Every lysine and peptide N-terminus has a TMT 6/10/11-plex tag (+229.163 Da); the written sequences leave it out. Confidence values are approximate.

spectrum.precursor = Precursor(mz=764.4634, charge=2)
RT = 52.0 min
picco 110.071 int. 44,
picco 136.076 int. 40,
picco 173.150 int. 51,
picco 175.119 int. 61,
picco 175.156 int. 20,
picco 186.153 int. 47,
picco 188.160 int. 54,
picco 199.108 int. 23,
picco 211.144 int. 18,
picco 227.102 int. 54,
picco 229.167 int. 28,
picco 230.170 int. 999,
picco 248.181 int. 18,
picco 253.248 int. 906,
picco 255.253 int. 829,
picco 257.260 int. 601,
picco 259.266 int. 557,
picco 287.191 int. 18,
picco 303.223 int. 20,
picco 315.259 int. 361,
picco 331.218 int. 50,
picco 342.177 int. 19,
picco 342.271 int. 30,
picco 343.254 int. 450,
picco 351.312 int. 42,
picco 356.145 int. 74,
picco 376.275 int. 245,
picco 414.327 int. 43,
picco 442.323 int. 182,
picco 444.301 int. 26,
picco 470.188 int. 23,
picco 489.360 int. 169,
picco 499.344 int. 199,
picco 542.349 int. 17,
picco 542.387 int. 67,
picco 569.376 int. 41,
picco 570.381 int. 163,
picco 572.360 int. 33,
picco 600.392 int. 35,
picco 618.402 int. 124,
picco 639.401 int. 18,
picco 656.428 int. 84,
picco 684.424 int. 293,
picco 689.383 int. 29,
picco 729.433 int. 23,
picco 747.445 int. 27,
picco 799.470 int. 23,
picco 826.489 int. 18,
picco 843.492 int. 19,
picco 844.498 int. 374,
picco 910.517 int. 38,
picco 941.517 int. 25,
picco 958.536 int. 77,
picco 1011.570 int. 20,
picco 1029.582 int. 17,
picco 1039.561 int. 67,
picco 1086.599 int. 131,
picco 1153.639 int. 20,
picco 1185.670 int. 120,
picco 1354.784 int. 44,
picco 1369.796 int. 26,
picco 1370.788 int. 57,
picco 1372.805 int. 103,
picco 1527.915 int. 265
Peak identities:
| m/z | ion |
|---|---|
| 230.170 | cleaved tag |
| 315.259 | a1 |
| 342.177 | VGAN internal |
| 343.254 | b1 |
| 356.145 | PEE internal |
| 376.275 | y1 |
| 414.327 | a2 |
| 442.323 | b2 |
| 470.188 | NPEE internal |
| 489.360 | y2 |
| 499.344 | b3 |
| 542.387 | a4 |
| 570.381 | b4 |
| 600.392 | y3-H2O |
| 618.402 | y3 |
| 656.428 | a5 |
| 684.424 | b5 |
| 729.433 | y4-H2O |
| 747.445 | y4 |
| 826.489 | y5-H2O |
| 844.498 | y5 |
| 910.517 | b7 |
| 941.517 | y6-NH3 |
| 958.536 | y6 |
| 1011.570 | y7-H2O |
| 1029.582 | y7 |
| 1039.561 | b8 |
| 1086.599 | y8 |
| 1185.670 | y9 |
| 1527.915 | parent |
Suggested sequence: IVGANPEELK
Certainty: secure
Other contenders: -
Modified residues: only the fixed ones | Matched intensity: 54% | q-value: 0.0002 | Protein: Thioredoxin-like protein cxxs1 (KIW84_015597, A0A9D5H0M8) | Location: 102-111 | Precursor neutral mass: 1526.912 Da

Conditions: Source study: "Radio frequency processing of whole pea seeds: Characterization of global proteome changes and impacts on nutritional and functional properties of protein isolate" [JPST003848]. This one is from Lathyrus oleraceus subsp. oleraceus. Conditions of this sample: material: seed protein isolate. Digestion was done with trypsin. Data acquired on Q Exactive.